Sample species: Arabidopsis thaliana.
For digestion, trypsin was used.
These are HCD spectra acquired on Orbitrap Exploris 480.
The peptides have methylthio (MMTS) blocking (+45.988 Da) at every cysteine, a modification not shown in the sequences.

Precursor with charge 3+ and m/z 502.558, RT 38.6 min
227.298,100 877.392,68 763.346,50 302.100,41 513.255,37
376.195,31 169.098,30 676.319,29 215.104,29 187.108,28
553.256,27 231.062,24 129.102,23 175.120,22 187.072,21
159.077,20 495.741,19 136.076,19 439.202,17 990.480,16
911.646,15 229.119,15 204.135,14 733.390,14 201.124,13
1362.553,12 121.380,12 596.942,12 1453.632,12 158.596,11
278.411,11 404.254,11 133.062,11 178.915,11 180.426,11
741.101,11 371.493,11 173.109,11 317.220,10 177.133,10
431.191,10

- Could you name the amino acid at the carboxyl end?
  Arginine [R].

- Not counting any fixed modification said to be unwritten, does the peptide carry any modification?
  Negative.

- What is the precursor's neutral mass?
  Neutral mass: 1504.652 Da; formula: (m/z − 1.00728) × 3.

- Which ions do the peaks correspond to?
  136.076 (imm(Y)), 159.077 (DA-CO internal), 175.120 (y1), 187.072 (DA internal), 187.108 (a2), 201.124 (DL-CO internal), 215.104 (b2), 229.119 (DL internal), 231.062 (DD internal), 302.100 (DDA internal), 376.195 (y3), 439.202 (y7++), 495.741 (y8++), 513.255 (y4), 553.256 (y9++), 676.319 (y5), 763.346 (y6), 877.392 (y7), 990.480 (y8)

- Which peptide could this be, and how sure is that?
  1. VDDADLNSYHSNR, probability 0.99

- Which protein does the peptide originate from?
  Vacuolar protein sorting-associated protein 54, chloroplastic (VPS54, F4JT76), residues 683 to 695.

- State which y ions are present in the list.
  y1, y3, y4, y5, y6, y7, y8 and y9.